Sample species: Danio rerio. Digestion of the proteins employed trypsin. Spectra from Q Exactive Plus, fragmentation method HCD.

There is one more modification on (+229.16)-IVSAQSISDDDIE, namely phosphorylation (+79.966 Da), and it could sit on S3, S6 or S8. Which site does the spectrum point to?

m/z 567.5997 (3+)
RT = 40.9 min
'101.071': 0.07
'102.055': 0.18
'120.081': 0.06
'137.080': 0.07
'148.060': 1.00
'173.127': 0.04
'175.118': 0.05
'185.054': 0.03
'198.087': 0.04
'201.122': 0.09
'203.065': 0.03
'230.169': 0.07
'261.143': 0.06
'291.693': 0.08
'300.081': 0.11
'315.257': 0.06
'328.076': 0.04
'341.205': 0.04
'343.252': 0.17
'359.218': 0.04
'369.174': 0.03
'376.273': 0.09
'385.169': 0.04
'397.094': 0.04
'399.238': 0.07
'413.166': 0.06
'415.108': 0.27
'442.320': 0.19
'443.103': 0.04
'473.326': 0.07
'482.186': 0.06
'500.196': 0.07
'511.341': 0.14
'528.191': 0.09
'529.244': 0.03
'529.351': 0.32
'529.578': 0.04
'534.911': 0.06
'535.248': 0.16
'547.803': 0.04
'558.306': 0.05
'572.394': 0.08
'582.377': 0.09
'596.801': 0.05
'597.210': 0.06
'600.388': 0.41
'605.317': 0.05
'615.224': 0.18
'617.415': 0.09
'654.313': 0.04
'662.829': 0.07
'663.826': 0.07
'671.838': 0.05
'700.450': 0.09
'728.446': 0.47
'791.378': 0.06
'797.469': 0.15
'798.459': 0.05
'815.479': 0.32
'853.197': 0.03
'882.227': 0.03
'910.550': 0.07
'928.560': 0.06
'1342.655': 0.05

The observation of b6+ at 815.479 and b7+ at 928.560 is consistent with S8 and inconsistent with S6. There is a fit between b3+ at 529.351, b4+ at 600.388 and b5+ at 728.446 and S8, and none between b3+ at 529.351, b4+ at 600.388 and b5+ at 728.446 and S3. The site turns out to be S8: (+229.16)-IVSAQSIS(+79.97)DDDIE.

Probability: 98%
Peak identities:
| m/z | ion |
|---|---|
| 148.060 | y1+ |
| 728.446 | b5+ |
| 600.388 | b4+ |
| 529.351 | b3+ |
| 815.479 | b6+ |
| 442.320 | b2+ |
| 102.055 | imm. E |
| 343.252 | b1+ |
| 797.469 | b6-H2O+ |
| 511.341 | b3-H2O+ |
| 582.377 | b4-H2O+ |
| 700.450 | a5+ |
| 201.122 | internal-SI |
| 572.394 | a4+ |
| 910.550 | b7-H2O+ |
| 101.071 | imm. Q |
| 230.169 | intact tag |
| 928.560 | b7+ |
| 315.257 | a1+ |
| 261.143 | y2+ |
| 1342.655 | b11-H3PO4+ |
| 173.127 | internal-SI-CO |